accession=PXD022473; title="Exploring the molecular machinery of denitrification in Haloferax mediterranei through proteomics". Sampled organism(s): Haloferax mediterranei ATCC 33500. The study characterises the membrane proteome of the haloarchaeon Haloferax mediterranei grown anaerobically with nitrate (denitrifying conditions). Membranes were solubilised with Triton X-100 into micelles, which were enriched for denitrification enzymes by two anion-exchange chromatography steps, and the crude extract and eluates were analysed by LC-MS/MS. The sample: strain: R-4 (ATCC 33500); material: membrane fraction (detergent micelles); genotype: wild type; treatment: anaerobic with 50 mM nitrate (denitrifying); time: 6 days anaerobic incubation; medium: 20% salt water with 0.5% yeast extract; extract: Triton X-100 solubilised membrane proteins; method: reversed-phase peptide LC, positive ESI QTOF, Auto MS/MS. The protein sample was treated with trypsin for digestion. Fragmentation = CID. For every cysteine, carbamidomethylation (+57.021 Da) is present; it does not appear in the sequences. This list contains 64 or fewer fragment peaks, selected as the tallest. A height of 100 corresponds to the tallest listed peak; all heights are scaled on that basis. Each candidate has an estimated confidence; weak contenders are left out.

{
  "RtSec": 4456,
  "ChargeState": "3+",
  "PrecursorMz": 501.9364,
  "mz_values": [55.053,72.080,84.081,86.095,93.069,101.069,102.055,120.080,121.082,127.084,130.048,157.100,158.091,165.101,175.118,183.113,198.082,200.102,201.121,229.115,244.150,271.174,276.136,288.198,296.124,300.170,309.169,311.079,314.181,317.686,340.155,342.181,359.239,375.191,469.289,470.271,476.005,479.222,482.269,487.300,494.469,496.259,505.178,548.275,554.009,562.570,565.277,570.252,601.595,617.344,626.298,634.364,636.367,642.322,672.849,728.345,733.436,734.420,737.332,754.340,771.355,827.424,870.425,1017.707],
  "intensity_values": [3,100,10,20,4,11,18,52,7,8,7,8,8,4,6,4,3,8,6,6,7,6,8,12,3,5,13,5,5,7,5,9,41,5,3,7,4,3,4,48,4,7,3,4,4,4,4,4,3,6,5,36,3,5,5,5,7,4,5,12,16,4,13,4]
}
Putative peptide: (carb)-VGNAKEEVFQALR - 55%; alternatively VGNAK(carb)EEVFQALR - 30%
The fragments leave the site open.
Organism: Haloferax mediterranei
Ions assigned for the leading candidate:
72.08  V immonium
84.08  K-NH3 immonium
86.10  L/I immonium
101.07  Q immonium
102.06  E immonium
120.08  F immonium
121.08  F immonium M+1
158.09  y1-NH3+
175.12  y1+
200.10  b2+
201.12  internal EV-CO
229.12  internal EV
244.15  y4++
271.17  y2-NH3+
288.20  y2+
309.17  y5-NH3++
314.18  internal NAK
317.69  y5++
359.24  y3+
469.29  y4-H2O+
470.27  y4-NH3+
487.30  y4+
496.26  y8++
617.34  y5-NH3+
634.36  y5+
642.32  b6+
672.85  y12-NH3++
733.44  y6+
754.34  b7-NH3+
771.36  b7+
870.43  b8+